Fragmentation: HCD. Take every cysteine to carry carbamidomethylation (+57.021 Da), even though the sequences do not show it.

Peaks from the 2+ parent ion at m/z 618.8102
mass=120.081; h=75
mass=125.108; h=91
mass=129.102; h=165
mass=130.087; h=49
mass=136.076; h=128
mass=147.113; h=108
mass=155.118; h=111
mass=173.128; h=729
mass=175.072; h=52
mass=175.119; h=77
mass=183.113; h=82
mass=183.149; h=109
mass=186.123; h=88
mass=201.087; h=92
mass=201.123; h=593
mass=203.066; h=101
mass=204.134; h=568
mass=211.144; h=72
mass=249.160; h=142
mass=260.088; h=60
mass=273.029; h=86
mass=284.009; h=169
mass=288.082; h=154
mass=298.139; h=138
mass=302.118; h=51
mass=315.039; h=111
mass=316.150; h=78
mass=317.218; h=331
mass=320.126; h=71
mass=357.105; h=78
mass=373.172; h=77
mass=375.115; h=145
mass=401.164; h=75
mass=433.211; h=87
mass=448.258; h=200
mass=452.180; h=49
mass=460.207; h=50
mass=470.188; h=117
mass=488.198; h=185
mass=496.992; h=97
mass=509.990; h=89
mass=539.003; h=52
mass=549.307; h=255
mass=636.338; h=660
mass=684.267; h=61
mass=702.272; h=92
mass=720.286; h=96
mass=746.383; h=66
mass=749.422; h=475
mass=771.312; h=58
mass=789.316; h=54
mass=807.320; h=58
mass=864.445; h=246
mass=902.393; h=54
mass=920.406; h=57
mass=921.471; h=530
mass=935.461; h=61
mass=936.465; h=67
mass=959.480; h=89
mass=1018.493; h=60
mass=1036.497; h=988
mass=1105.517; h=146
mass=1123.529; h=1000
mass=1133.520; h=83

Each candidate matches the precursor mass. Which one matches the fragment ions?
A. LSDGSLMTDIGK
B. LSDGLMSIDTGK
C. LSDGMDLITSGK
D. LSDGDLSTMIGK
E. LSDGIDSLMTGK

D, peptide LSDGDLSTMIGK. Matches (b and y ions) = 12 for A, 9 for B, 9 for C, 16 for D and 11 for E.

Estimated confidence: 99%
Peak labels: 129.10 y1-H2O, 130.09 y1-NH3, 147.11 y1, 173.13 a2, 175.07 int SD-CO, 183.11 b2-H2O, 186.12 y2-H2O, 201.12 b2, 203.07 int SD, 204.13 y2, 260.09 int SDG, 288.08 int DGD, 298.14 b3-H2O, 302.12 int STM-H2O, 316.15 b3, 317.22 y3, 320.13 int STM, 373.17 b4, 375.12 int SDGD, 401.16 int DGDL, 433.21 int LSTM, 448.26 y4, 460.21 a5, 470.19 b5-H2O, 488.20 b5, 549.31 y5, 636.34 y6, 749.42 y7, 864.45 y8, 902.39 b9-H2O, 920.41 b9, 921.47 y9, 1018.49 y10-H2O, 1036.50 y10, 1105.52 y11-H2O, 1123.53 y11